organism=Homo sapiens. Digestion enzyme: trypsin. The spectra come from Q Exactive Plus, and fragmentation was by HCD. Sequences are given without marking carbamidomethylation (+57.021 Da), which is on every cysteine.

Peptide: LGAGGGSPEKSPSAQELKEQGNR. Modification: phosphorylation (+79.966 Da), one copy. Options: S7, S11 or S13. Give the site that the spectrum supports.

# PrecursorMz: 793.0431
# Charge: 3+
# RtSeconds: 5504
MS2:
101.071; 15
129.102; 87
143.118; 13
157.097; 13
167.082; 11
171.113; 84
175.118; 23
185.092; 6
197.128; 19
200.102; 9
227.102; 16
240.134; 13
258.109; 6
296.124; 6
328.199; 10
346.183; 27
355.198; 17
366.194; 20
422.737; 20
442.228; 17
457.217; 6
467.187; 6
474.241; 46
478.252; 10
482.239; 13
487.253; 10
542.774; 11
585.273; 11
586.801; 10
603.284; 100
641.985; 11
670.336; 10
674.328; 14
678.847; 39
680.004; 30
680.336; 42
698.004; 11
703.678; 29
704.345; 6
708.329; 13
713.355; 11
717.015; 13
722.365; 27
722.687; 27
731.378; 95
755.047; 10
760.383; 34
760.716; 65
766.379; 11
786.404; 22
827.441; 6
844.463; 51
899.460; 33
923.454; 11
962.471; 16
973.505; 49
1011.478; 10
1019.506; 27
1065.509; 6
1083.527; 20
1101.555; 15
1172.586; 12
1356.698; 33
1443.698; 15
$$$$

The modification resides on S7; written in full, LGAGGGS[Phospho]PEKSPSAQELKEQGNR. The ion evidence from y13^2 at 722.365, y14^2 at 786.404 and y16^2 at 899.460 matches a modified S7 and not a modification on S11. A fit to y12^2 at 678.847, y16^2 at 899.460 and y12 at 1356.698 is obtained with S7 and not with S13.

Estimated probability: 99%
What each peak is: imm Q at 101.071; a2 at 143.118; internal SP-CO at 157.097; internal SP-H2O at 167.082; b2 at 171.113; y1 at 175.118; internal SP at 185.092; internal AQ at 200.102; internal PE at 227.102; internal QE at 258.109; y3 at 346.183; internal PEK at 355.198; y6^2 at 366.194; y7^2 at 422.737; internal PEKS at 442.228; y4-NH3 at 457.217; y4 at 474.241; y8-H2O^2 at 478.252; b7-H3PO4 at 482.239; y8^2 at 487.253; y9-NH3^2 at 542.774; y5-H2O at 585.273; y10^2 at 586.801; y5 at 603.284; y12-NH3^2 at 670.336; y12^2 at 678.847; b9-H3PO4 at 708.329; y6-H2O at 713.355; y13^2 at 722.365; y6 at 731.378; precursor-H3PO4^3 at 760.383; precursor-H3PO4^3 13C at 760.716; y14^2 at 786.404; y7-NH3 at 827.441; y7 at 844.463; y16^2 at 899.460; b11-H3PO4 at 923.454; y18-H3PO4^2 at 962.471; y8 at 973.505; y18^2 at 1011.478; y20-H3PO4^2 at 1019.506; y22-H3PO4^2 at 1083.527; y9 at 1101.555; y10 at 1172.586; y12 at 1356.698; y13 at 1443.698